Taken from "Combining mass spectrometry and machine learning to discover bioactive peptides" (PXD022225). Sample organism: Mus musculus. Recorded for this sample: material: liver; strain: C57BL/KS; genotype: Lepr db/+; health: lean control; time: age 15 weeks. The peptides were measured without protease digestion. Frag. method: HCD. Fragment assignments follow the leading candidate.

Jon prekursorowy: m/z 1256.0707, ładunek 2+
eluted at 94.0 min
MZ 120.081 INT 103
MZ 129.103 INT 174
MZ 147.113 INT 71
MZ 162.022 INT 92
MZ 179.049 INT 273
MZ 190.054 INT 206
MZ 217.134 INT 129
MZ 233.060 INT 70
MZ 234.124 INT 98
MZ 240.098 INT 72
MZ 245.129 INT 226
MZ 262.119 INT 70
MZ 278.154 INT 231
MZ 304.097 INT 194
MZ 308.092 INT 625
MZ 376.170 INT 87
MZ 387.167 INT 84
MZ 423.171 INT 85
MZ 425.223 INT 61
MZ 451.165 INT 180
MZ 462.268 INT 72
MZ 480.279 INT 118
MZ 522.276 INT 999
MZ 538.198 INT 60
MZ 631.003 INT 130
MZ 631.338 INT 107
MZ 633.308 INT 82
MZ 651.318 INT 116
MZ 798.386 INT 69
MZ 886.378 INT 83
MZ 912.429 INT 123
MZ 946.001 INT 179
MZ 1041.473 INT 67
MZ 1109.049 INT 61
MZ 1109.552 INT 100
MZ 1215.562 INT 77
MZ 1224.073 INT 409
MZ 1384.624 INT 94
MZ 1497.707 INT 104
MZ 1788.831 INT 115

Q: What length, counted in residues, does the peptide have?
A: It contains 20 residues.

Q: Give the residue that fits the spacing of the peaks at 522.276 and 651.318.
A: Observed difference: 129.042. Matching residue: glutamate (E). Residue mass: 129.043.

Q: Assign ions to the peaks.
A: [(147.113, "y1"), (278.154, "y2"), (425.223, "y3"), (522.276, "y4"), (651.318, "y5"), (798.386, "y6"), (912.429, "y7"), (1041.473, "y8"), (1384.624, "y11"), (1497.707, "y12"), (1788.831, "y14"), (190.054, "b1"), (304.097, "b2"), (451.165, "b3"), (538.198, "b4"), (886.378, "b7"), (129.103, "y1-H2O"), (633.308, "y5-H2O"), (240.098, "b2-CH4SO"), (387.167, "b3-CH4SO"), (423.171, "a3"), (1224.073, "prec-CH4SO(2+)"), (217.134, "internal-PF-CO"), (234.124, "internal-NF-CO"), (245.129, "internal-PF"), (262.119, "internal-NF"), (376.170, "internal-PFM"), (120.081, "immonium F")]

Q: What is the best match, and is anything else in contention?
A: [Acetyl]-M[Oxidation]NFSGKYQLQSQENFEPFMK (0.99)

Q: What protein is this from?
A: Fatty acid-binding protein, liver (Fabp1, P12710), residues 1 to 20.

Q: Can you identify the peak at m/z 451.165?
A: Ion: b3. m/z: 451.165. Corresponds to the first 3 residues (MNF), charge 1+.

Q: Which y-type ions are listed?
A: y1, y2, y3, y4, y5, y6, y7, y8, y11, y12 and y14.